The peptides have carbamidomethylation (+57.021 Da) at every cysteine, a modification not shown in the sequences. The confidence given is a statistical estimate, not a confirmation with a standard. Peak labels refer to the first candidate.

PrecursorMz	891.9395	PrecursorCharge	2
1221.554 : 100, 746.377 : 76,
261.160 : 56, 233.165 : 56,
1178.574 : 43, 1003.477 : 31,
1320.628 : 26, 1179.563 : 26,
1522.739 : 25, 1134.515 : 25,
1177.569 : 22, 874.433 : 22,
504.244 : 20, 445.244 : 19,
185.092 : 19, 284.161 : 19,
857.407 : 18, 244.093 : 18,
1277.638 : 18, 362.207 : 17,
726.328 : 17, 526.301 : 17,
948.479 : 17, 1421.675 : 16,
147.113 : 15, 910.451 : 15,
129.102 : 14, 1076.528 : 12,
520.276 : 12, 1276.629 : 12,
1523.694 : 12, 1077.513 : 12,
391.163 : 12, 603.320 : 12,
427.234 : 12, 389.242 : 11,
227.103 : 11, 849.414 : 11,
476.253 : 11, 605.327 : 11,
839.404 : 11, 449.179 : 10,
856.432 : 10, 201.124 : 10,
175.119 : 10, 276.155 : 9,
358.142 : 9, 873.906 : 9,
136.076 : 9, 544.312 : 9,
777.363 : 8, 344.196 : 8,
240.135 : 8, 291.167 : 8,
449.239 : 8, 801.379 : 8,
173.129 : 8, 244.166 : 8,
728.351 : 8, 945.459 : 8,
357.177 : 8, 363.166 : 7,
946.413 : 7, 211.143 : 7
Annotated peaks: {"y1-H2O": 129.102, "y1": 147.113, "int. TV-CO": 173.129, "int. TV": 201.124, "int. PE": 227.103, "a2": 233.165, "b2": 261.160, "y2": 276.155, "b3-H2O": 344.196, "int. PEM": 358.142, "b3": 362.207, "y3": 389.242, "b4-H2O": 445.244, "y4": 520.276, "b5-H2O": 544.312, "y6-H2O": 728.351, "y6": 746.377, "y7-H2O": 856.432, "y7-NH3": 857.407, "y7": 874.433, "y8": 1003.477, "y9": 1134.515, "y10": 1221.554, "y11": 1320.628, "y12": 1421.675, "y13": 1522.739}
Best hit: FLTTVSMEQPEMLEK - 99%
Modifications: none; Elemental formula: C78H127N17O26S2; Bonds covered: 12 of 14; From protein: Glutathione S-transferase kappa 1 (Gstk1, Q9DCM2); Protein's organism: Mus musculus; Neutral mass: 1781.864 Da
Probable co-eluting peptide: GADFLVTEVENGGSLGSK [z=2] - b3 244.093, y3 291.167, b4 391.163, b5 504.244, y7 605.327, y11 1076.528, y12 1177.569

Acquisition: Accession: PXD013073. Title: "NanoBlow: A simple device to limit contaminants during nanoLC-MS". organism=Mus musculus. Experimental condition: material: brain tryptic digest; dose: 100 ng peptide injected. The sample was digested using trypsin. These are HCD spectra acquired on Q Exactive.